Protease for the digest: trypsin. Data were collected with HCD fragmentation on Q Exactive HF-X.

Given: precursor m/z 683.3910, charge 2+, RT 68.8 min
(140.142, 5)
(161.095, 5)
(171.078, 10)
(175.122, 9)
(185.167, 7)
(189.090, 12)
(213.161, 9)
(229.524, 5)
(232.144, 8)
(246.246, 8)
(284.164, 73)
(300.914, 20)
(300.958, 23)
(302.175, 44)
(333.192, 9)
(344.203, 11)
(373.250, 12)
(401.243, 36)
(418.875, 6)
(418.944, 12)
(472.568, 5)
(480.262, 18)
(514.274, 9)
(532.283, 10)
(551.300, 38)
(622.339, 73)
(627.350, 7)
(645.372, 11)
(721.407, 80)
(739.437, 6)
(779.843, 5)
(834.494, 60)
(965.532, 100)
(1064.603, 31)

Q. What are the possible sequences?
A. STLVMLVAAFTGR, 99%

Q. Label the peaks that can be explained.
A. 161.095 -> a2 | 171.078 -> b2-H2O | 175.122 -> y1 | 185.167 -> int LV-CO | 189.090 -> b2 | 213.161 -> int LV | 232.144 -> y2 | 284.164 -> b3-H2O | 302.175 -> b3 | 333.192 -> y3 | 344.203 -> int LVM | 373.250 -> a4 | 401.243 -> b4 | 480.262 -> y4 | 514.274 -> b5-H2O | 532.283 -> b5 | 551.300 -> y5 | 622.339 -> y6 | 645.372 -> b6 | 721.407 -> y7 | 834.494 -> y8 | 965.532 -> y9 | 1064.603 -> y10

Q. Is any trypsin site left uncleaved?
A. Count: 0.

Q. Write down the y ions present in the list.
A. y1, y2, y3, y4, y5, y6, y7, y8, y9 and y10.